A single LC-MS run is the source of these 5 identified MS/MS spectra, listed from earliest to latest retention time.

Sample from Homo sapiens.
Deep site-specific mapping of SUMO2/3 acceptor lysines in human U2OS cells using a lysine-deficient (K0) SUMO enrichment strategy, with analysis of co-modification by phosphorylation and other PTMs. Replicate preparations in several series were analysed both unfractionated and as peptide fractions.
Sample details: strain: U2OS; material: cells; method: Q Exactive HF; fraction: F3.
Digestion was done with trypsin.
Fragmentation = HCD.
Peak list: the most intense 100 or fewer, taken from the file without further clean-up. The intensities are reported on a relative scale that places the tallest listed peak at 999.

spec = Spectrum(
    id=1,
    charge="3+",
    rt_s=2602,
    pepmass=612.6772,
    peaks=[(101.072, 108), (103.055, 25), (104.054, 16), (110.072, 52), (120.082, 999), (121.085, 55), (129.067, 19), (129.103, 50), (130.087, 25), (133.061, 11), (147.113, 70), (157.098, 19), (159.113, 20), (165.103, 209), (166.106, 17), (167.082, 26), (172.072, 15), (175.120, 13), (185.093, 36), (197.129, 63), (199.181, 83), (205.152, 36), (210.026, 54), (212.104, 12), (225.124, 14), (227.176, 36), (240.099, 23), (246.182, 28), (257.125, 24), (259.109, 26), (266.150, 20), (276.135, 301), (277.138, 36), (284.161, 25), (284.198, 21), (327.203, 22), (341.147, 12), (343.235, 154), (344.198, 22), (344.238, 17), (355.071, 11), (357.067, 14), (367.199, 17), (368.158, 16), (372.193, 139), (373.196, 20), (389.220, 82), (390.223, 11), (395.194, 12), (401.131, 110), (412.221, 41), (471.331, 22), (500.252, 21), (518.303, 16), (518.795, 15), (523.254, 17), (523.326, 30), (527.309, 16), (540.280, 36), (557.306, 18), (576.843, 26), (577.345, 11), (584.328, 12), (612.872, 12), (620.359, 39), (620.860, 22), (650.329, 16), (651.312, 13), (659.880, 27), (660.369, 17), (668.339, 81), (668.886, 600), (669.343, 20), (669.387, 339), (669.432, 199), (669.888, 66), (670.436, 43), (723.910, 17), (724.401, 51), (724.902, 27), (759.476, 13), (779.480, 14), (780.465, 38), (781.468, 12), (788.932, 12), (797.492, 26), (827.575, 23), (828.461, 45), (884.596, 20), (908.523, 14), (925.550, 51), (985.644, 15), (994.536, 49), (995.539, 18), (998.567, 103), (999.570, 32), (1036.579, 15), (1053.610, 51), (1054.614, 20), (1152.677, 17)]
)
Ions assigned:
mz,ion
101.072,imm Q
120.082,imm F
121.085,imm F isotope
129.103,y1-H2O
130.087,y1-NH3
147.113,y1
157.098,int(PS-CO)
167.082,int(PS-H2O)
185.093,int(PS)
197.129,a2
225.124,b2
246.182,y2
257.125,int(QQ)
266.150,int(PSV-H2O)
276.135,int(FQ)
277.138,int(FQ) isotope
284.161,int(PSV)
327.203,int(PTK)
343.235,y3
344.198,a3
344.238,y3 isotope
372.193,b3
373.196,b3 isotope
389.220,int(IFQ)
390.223,int(IFQ) isotope
412.221,int(QPSV)
471.331,y4
500.252,b4
518.303,y9-H2O++
518.795,y9-NH3++
523.326,int(PTKPV)
527.309,y9++
540.280,int(PSVQQ)
576.843,y10++
577.345,y10++ isotope
620.359,y11++
620.860,y11++ isotope
659.880,y12-H2O++
660.369,y12-NH3++
668.339,int(PSVQQQ)
668.886,y12++
669.343,int(PSVQQQ) isotope
669.387,y12++ isotope
669.432,y6
669.888,y12++ 2nd isotope
670.436,y6 isotope
723.910,y13-H2O++
724.401,y13-NH3++
724.902,y13-NH3++ isotope
779.480,y7-H2O
780.465,y7-NH3
781.468,y7-NH3 isotope
797.492,y7
908.523,y8-NH3
925.550,y8
1036.579,y9-NH3
1053.610,y9
1054.614,y9 isotope
1152.677,y10
ID: [Gln->pyro-Glu]-QIFQPSVQQQPTKPVK
Assignment confidence: 0.99
Other contenders: none
Theoretical neutral mass: 1834.9941 Da
Mass error: +8.5 ppm
Residues whose order the peaks leave open: Q1-I2, P11-T12

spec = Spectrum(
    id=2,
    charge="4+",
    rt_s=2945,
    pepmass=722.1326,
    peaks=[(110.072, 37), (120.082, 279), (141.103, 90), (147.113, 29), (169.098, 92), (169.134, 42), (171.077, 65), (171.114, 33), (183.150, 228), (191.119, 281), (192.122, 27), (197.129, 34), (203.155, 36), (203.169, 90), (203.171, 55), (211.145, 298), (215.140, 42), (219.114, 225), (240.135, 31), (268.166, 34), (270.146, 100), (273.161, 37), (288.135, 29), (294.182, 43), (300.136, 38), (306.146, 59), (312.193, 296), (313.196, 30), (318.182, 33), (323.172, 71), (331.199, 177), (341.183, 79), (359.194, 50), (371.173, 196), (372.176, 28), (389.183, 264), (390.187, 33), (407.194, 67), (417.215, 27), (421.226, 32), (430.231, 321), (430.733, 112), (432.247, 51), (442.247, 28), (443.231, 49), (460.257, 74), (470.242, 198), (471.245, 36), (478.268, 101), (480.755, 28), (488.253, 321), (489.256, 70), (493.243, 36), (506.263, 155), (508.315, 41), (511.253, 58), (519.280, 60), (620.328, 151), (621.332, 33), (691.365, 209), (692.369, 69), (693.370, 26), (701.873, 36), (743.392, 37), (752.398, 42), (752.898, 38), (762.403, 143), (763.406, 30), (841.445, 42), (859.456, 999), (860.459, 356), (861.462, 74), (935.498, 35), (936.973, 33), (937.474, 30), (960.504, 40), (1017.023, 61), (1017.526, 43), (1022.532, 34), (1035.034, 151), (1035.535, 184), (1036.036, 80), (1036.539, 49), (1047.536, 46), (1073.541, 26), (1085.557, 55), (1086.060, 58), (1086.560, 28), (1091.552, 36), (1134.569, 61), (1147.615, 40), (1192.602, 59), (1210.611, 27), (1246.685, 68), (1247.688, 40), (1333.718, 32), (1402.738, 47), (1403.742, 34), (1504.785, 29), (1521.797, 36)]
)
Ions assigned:
mz,ion
120.082,imm F
141.103,int(PA-CO)
147.113,y1
169.098,int(PA)
169.134,int(VP-CO)
183.150,int(PL-CO)
191.119,a2
192.122,a2 isotope
197.129,int(VP)
211.145,int(PL)
215.140,int(LT)
219.114,b2
240.135,int(PAA)
270.146,int(TPA)
288.135,b3-H2O
294.182,int(PVP)
306.146,b3
312.193,int(PLT)
313.196,int(PLT) isotope
331.199,y3
341.183,int(TPAA)
389.183,b4-H2O
390.187,b4-H2O isotope
407.194,b4
421.226,y9-H2O++
430.231,y9++
430.733,y9++ isotope
432.247,y4
478.268,a5
480.755,y10++
488.253,b5-H2O
489.256,b5-H2O isotope
506.263,b5
508.315,int(PLTPV)
519.280,y5
620.328,y6
621.332,y6 isotope
691.365,y7
692.369,y7 isotope
693.370,y7 2nd isotope
762.403,y8
763.406,y8 isotope
841.445,y9-H2O
859.456,y9
860.459,y9 isotope
861.462,y9 2nd isotope
936.973,y19++
937.474,y19++ isotope
960.504,y10
1035.034,y21++
1035.535,y21++ isotope
1036.036,y21++ 2nd isotope
1036.539,y21++ 3rd isotope
1047.536,y11
1085.557,y22++
1086.060,y22++ isotope
1086.560,y22++ 2nd isotope
1134.569,y12
ID: AFSTVPLTPVPRPSDSVSSTPAATSTPSK
Assignment confidence: 0.99
Other contenders: none
Theoretical neutral mass: 2884.4818 Da
Mass error: +6.7 ppm
Residues whose order the peaks leave open: A1-F2, P6-L7, P9-V10, P11-V17, P27-S28

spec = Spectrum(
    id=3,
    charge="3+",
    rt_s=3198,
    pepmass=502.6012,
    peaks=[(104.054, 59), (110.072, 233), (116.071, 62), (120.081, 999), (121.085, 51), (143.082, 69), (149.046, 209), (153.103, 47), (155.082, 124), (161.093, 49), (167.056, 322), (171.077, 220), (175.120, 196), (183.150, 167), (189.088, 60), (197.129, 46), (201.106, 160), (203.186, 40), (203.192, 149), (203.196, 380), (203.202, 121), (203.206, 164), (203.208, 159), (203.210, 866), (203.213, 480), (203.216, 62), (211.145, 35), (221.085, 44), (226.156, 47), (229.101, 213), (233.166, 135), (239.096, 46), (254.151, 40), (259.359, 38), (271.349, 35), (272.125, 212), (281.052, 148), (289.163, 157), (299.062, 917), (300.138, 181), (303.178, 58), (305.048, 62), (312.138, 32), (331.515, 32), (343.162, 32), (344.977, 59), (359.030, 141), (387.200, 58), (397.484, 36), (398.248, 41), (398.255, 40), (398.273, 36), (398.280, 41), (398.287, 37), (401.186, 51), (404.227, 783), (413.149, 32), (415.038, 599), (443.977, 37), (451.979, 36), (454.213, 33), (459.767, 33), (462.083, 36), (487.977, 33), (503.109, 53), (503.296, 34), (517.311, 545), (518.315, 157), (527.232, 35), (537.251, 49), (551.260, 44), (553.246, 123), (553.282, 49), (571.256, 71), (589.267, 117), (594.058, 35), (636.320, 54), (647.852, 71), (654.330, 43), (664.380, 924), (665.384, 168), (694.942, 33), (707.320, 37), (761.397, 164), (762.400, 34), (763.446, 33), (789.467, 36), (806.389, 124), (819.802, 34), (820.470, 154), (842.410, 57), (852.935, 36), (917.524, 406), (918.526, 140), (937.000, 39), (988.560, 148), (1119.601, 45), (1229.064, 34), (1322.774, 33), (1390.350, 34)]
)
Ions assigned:
mz,ion
104.054,imm M
120.081,imm F
121.085,imm F isotope
161.093,a2
171.077,b2-H2O
175.120,y1
189.088,b2
254.151,int(PGV)
272.125,b3-H2O
300.138,int(PMA)
303.178,y2
387.200,y3-NH3
401.186,int(TPMA)
404.227,y3
454.213,int(PMAPG)
517.311,y4
518.315,y4 isotope
553.282,int(PMAPGV)
571.256,b6-H2O
589.267,b6
664.380,y5
665.384,y5 isotope
763.446,y6
820.470,y7
842.410,b9
917.524,y8
918.526,y8 isotope
988.560,y9
1119.601,y10
ID: STTPMAPGVFLTQR
Assignment confidence: 0.99
Other contenders: none
Theoretical neutral mass: 1504.7708 Da
Mass error: +7.3 ppm
Residues whose order the peaks leave open: S1-T2, T3-P4

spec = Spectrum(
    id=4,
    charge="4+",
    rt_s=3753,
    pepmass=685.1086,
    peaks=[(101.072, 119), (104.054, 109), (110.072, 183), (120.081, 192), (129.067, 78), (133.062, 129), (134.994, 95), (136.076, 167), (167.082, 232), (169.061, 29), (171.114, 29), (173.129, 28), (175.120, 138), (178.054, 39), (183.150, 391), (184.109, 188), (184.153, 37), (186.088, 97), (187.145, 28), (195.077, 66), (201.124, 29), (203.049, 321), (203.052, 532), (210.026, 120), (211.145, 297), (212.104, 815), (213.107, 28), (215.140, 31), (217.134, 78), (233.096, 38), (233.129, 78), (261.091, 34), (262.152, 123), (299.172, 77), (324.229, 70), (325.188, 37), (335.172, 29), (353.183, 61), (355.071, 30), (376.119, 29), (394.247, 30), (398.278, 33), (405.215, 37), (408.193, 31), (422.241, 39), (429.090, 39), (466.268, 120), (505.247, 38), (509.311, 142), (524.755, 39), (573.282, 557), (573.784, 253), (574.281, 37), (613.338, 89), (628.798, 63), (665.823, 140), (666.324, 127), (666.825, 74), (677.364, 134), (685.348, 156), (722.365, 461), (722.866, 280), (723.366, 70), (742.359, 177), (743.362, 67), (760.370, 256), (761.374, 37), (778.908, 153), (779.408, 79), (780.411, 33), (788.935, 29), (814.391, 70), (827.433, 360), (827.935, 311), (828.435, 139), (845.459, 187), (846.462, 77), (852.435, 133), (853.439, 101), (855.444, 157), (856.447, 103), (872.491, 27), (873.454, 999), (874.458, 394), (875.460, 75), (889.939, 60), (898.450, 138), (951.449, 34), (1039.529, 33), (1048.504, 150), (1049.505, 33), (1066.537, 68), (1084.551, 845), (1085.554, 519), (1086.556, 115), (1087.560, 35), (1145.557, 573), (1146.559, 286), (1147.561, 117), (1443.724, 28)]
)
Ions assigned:
mz,ion
101.072,imm Q
104.054,imm M
110.072,imm H
120.081,imm F
136.076,imm Y
171.114,int(LG)
175.120,y1
183.150,int(LP-CO)
184.109,int(PN-CO)
184.153,int(LP-CO) isotope
186.088,int(GQ)
187.145,int(TL-CO)
211.145,int(LP)
212.104,int(PN)
213.107,int(PN) isotope
215.140,int(TL)
217.134,a2
233.096,int(EM-CO)
261.091,int(EM)
299.172,int(LGQ)
324.229,int(PLL)
325.188,int(LPN)
353.183,int(PPGT)
408.193,b3
422.241,int(LPNP)
466.268,int(PPGTL)
505.247,b4
509.311,int(PLLGQ)
524.755,y8++
573.282,y9++
573.784,y9++ isotope
574.281,y9++ 2nd isotope
628.798,y10-NH3++
665.823,y11++
666.324,y11++ isotope
666.825,y11++ 2nd isotope
722.365,y12++
722.866,y12++ isotope
723.366,y12++ 2nd isotope
742.359,b7-H2O
743.362,b7-H2O isotope
760.370,b7
761.374,b7 isotope
778.908,y13++
779.408,y13++ isotope
814.391,y6
827.433,y14++
827.935,y14++ isotope
828.435,y14++ 2nd isotope
845.459,a8
846.462,a8 isotope
855.444,b8-H2O
856.447,b8-H2O isotope
873.454,b8
874.458,b8 isotope
875.460,b8 2nd isotope
951.449,y7
1048.504,y8
1049.505,y8 isotope
1066.537,b10-H2O
1084.551,b10
1085.554,b10 isotope
1086.556,b10 2nd isotope
1087.560,b10 3rd isotope
1145.557,y9
1146.559,y9 isotope
1147.561,y9 2nd isotope
1443.724,y12
ID: FPYPPGTLPNPLLGQPPHEHEMLR
Assignment confidence: 0.99
Other contenders: none
Theoretical neutral mass: 2736.3846 Da
Mass error: +7.5 ppm
Residues whose order the peaks leave open: F1-Y3, P5-T7, P9-N10, G14-Q15, E19-L23

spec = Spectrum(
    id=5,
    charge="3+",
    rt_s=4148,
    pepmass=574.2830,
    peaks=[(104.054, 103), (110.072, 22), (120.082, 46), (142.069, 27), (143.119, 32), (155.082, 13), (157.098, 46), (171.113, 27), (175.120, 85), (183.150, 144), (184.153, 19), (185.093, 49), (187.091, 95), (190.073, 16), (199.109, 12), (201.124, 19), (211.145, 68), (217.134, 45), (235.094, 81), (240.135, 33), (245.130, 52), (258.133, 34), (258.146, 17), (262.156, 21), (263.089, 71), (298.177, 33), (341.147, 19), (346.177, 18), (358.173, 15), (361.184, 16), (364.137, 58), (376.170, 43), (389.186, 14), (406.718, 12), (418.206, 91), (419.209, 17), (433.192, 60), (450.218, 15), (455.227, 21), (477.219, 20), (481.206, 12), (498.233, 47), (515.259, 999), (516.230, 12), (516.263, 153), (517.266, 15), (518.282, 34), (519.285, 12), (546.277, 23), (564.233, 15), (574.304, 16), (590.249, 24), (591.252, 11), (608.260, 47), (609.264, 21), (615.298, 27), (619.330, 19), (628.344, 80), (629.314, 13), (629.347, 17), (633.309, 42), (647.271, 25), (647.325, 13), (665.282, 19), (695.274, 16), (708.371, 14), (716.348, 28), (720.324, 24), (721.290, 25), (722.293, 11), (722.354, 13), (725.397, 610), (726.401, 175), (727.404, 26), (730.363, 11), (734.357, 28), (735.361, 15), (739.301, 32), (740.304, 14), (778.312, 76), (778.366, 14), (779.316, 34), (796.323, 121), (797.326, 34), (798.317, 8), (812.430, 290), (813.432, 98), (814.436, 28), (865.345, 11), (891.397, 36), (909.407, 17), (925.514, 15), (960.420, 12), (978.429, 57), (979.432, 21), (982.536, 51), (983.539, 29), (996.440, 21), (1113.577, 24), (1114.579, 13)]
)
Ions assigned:
mz,ion
104.054,imm M
120.082,imm F
143.119,int(GI-CO)
155.082,int(PG)
157.098,int(SP-CO)
171.113,int(GI)
175.120,y1
183.150,int(PL-CO)
184.153,int(PL-CO) isotope
185.093,int(SP)
199.109,int(TP)
201.124,int(IS)
211.145,int(PL)
217.134,int(PF-CO)
235.094,a2
240.135,int(GIS-H2O)
245.130,int(PF)
258.133,y5++
258.146,int(GIS)
263.089,b2
298.177,int(ISP)
341.147,int(PGGE)
346.177,int(TPF)
361.184,y3
364.137,b3
376.170,int(PFM)
389.186,int(MGIS)
406.718,y8++
418.206,y4
419.209,y4 isotope
433.192,int(PFMG)
477.219,int(MTPF)
498.233,y5-NH3
515.259,y5
516.263,y5 isotope
517.266,y5 2nd isotope
546.277,int(PFMGI)
590.249,b5-H2O
591.252,b5-H2O isotope
608.260,b5
609.264,b5 isotope
628.344,y6
629.347,y6 isotope
633.309,int(PFMGIS)
708.371,y7-NH3
721.290,b6-H2O
722.293,b6-H2O isotope
725.397,y7
726.401,y7 isotope
727.404,y7 2nd isotope
739.301,b6
740.304,b6 isotope
778.312,b7-H2O
779.316,b7-H2O isotope
796.323,b7
797.326,b7 isotope
812.430,y8
813.432,y8 isotope
814.436,y8 2nd isotope
891.397,b8-H2O
909.407,b8
925.514,y9
978.429,b9-H2O
979.432,b9-H2O isotope
982.536,y10
983.539,y10 isotope
996.440,b9
1113.577,y11
1114.579,y11 isotope
ID: MMTPFMGISPLPGGER
Assignment confidence: 0.99
Other contenders: none
Theoretical neutral mass: 1719.8147 Da
Mass error: +7.3 ppm
Residues whose order the peaks leave open: P4-F5, G14-E15